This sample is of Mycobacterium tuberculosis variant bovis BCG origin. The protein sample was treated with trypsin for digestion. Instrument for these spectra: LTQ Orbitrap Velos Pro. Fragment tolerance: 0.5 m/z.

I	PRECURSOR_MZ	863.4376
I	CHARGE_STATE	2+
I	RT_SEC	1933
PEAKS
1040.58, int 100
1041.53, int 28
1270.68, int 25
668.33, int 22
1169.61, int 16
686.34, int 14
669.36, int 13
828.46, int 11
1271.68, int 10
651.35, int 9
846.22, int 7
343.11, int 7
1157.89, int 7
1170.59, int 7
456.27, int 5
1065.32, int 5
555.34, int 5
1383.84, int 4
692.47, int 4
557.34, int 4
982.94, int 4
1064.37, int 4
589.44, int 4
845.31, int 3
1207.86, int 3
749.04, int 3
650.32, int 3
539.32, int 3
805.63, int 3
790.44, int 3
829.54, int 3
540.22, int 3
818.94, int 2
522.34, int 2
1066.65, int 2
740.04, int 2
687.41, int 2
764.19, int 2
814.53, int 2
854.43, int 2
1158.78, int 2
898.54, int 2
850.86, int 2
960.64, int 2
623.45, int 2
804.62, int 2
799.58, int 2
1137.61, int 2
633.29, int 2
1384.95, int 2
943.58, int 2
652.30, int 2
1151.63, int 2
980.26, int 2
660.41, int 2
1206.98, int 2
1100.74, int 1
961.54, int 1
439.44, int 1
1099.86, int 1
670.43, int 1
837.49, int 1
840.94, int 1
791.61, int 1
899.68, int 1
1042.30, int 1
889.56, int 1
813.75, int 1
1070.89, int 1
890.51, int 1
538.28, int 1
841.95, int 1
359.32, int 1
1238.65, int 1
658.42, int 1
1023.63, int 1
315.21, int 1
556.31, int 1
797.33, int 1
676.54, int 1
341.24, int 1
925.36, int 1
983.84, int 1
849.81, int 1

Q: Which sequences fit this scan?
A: DNLLTEPDPAATELAR
Reliability: 0.99

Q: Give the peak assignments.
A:
| m/z | ion |
|---|---|
| 343.11 | b3 |
| 456.27 | b4 |
| 539.32 | b5-H2O |
| 557.34 | b5 |
| 589.44 | y5 |
| 668.33 | b6-H2O |
| 686.34 | b6 |
| 687.41 | b6 iso1 |
| 692.47 | y13^2 |
| 749.04 | y14^2 |
| 828.46 | y8 |
| 829.54 | y8 iso1 |
| 854.43 | precursor-H2O^2 |
| 1040.58 | y10 |
| 1041.53 | y10 iso1 |
| 1066.65 | b10 |
| 1169.61 | y11 |
| 1170.59 | y11 iso1 |
| 1270.68 | y12 |
| 1271.68 | y12 iso1 |
| 1383.84 | y13 |
| 1384.95 | y13 iso1 |

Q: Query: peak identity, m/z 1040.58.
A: m/z 1040.58 is identified as y10, representing the last 10 residues (PDPAATELAR), charge 1+.